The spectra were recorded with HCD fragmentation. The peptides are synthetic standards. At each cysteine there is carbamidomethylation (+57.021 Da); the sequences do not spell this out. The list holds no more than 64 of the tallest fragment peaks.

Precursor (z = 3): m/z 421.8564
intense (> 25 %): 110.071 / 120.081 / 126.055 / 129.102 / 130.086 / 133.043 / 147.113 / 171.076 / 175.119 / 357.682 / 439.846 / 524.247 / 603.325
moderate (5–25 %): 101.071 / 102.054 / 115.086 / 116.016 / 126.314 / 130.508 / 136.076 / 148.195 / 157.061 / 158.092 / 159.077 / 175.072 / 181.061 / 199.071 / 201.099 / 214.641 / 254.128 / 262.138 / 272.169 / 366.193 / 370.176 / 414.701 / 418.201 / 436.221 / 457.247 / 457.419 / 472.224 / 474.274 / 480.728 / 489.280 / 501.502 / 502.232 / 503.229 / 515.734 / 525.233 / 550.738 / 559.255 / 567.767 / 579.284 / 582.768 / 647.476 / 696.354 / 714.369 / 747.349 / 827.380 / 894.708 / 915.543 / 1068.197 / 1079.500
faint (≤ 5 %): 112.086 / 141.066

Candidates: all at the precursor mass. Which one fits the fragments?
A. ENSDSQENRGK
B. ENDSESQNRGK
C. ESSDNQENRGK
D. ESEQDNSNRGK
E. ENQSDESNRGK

ESSDNQENRGK, option C.

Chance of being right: 99%
Matched peaks: 101.071 = immonium Q; 102.054 = a1; 112.086 = immonium R-17; 129.102 = y1-18; 130.086 = y1-17; 147.113 = y1; 199.071 = b2-18; 357.682 = y6-17^2+; 366.193 = y6^2+; 414.701 = y7-17^2+; 457.247 = y4-17; 472.224 = y8-17^2+; 474.274 = y4; 480.728 = y8^2+; 515.734 = y9-17^2+; 524.247 = y9^2+; 559.255 = y10-17^2+; 567.767 = y10^2+; 603.325 = y5